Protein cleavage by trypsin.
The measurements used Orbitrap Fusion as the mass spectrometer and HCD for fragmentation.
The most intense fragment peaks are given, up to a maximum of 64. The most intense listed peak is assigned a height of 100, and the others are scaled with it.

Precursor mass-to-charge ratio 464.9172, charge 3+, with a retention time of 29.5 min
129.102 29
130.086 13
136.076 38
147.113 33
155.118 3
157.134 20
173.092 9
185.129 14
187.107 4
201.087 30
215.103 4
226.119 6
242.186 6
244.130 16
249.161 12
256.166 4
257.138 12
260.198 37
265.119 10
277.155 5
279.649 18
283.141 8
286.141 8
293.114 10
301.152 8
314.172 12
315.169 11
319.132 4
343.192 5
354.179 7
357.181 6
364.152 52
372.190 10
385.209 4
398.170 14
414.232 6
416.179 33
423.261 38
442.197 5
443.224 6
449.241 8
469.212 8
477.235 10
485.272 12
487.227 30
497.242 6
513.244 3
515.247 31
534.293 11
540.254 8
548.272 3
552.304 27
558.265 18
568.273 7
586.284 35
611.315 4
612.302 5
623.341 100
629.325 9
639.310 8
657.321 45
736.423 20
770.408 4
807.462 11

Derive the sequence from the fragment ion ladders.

The precursor is at m/z 464.9172, its charge is 3+, and its neutral mass is 1391.730 Da.

y series, C-terminal end first, starting from the mass of water plus a proton (19.018):
y1 147.113: +128.095 = K
y2 260.198: +113.085 = L/I
y3 423.261: +163.063 = Y
y4 552.304: +129.043 = E
y5 623.341: +71.037 = A
y6 736.423: +113.082 = L/I
y7 807.462: +71.039 = A
Last y ion to whole peptide (MH+): 585.28 = a gap, left open

Reading from the N-terminal end, the b series starts at a proton (1.007):
b ion 301.152: +300.145 = a gap, left open
b ion 416.179: +115.027 = D
b ion 515.247: +99.068 = V
b ion 586.284: +71.037 = A
b ion 657.321: +71.037 = A
b ion 770.408: +113.087 = L/I

Partial sequence: [300.145]DVAALAEYLK. Read L as L or I.

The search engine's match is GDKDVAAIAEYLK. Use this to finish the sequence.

300.145: GDK, 300.143 by calculation
Its calculated mass is 1391.730 Da, and the precursor gives 1391.730.

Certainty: 0.99
Interpreted peaks: y5 623.341; AEY internal 364.152; b7 657.321; imm. Y 136.076; y3 423.261; y2 260.198; b6 586.284; b4 416.179; y1 147.113; b5 515.247; AE internal 201.087; y1-H2O 129.102; y4 552.304; AI-CO internal 157.134; y6 736.423; DK internal 244.130; AI internal 185.129; b4-H2O 398.170; y1-NH3 130.086; YL-CO internal 249.161; IAE internal 314.172; y7 807.462; y4-H2O 534.293; EY internal 293.114; b10-NH3++ 477.235; EY-CO internal 265.119; a7 629.325; AE-CO internal 173.092; b7-H2O 639.310; b3-H2O 283.141; b3 301.152; DVA internal 286.141; b6-H2O 568.273; KDVA internal 414.232; y2-H2O 242.186; YL internal 277.155; b8 770.408; DV internal 215.103; AIAE internal 385.209; AAI internal 256.166; DV-CO internal 187.107